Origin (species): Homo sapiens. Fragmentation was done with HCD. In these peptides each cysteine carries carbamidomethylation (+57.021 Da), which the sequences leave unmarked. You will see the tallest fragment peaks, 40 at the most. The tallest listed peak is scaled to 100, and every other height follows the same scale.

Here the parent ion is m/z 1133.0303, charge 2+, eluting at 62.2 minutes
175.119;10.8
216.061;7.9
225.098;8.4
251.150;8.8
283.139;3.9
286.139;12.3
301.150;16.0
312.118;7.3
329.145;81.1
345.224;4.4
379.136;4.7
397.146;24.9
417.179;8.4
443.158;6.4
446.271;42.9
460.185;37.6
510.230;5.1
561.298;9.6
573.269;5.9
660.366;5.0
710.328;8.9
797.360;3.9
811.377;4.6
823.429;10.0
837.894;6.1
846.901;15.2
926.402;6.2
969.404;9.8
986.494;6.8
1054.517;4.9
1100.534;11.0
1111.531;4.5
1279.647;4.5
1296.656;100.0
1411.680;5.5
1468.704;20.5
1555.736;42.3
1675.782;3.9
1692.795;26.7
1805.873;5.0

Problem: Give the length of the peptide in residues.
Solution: It has 20 residues.

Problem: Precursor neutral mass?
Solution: A neutral mass of 2264.046 Da follows from (m/z − 1.00728) × 2.

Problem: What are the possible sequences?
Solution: [+43.0058]-DGLMIHSGDPVNYYVDTAVR - 99%

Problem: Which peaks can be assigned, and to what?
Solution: y(1) (175.12), b(2) (216.06), int HS (225.10), int IH (251.15), a(3) (301.15), b(3) (329.15), y(3) (345.22), int HSGD (397.15), y(4) (446.27), b(4) (460.19), y(5) (561.30), b(5) (573.27), y(6) (660.37), b(6) (710.33), b(7) (797.36), y(7) (823.43), y(15)-H2O²⁺ (837.89), y(15)²⁺ (846.90), b(9) (969.40), y(8) (986.49), y(9) (1100.53), y(11) (1296.66), y(12) (1411.68), y(13) (1468.70), y(14) (1555.74), y(15)-NH3 (1675.78), y(15) (1692.80), y(16) (1805.87)

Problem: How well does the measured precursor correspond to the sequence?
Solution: -3.1 ppm, based on a calculated m/z of 1133.0339.

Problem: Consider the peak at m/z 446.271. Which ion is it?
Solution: The peak at m/z 446.271 is assigned to y(4), which represents the last 4 residues (TAVR), charge 1+.